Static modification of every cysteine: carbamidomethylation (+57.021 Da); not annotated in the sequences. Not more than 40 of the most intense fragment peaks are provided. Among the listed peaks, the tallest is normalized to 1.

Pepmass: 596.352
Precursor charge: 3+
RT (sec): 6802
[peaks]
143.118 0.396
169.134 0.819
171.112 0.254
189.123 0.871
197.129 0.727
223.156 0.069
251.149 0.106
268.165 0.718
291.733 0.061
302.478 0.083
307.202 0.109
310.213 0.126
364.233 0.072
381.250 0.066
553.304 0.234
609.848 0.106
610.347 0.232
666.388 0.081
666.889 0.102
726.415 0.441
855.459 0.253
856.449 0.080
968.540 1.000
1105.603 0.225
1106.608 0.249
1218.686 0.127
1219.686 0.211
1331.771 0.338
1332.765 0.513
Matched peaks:
  189.123 y2+
  726.415 b6+
  855.459 b7+
  968.540 b8+
  1105.603 b9+
  553.304 b9++
  1218.686 b10+
  609.848 b10++
  1331.771 b11+
  666.388 b11++
  171.112 y2-H2O+
  169.134 int PV-CO
  197.129 int PV
  223.156 int LH-CO
  251.149 int LH
  268.165 int PVA
  310.213 int LPV
  364.233 int LHL
  381.250 int LPVA
  666.889 b11++ iso1
  1106.608 b9+ iso1
  1332.765 b11+ iso1
Match: IRDILDELHLLPVAVA
Estimated probability: 90%
Other contenders: none
PTMs: none
Formula: C82H139N21O23
Monoisotopic mass: 1786.0353 Da
Explained intensity: 86%
Protein match: Dihydrodipicolinate synthase family protein (MLI01_02780, A0A4Y4B659)
Residues: 300-315
Observed mass: 1786.034 Da

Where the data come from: The origin of the sample is Microbacterium sp. Sample conditions: strain: HG3. Protease for the digest: trypsin. The measurements were made on Q Exactive HF.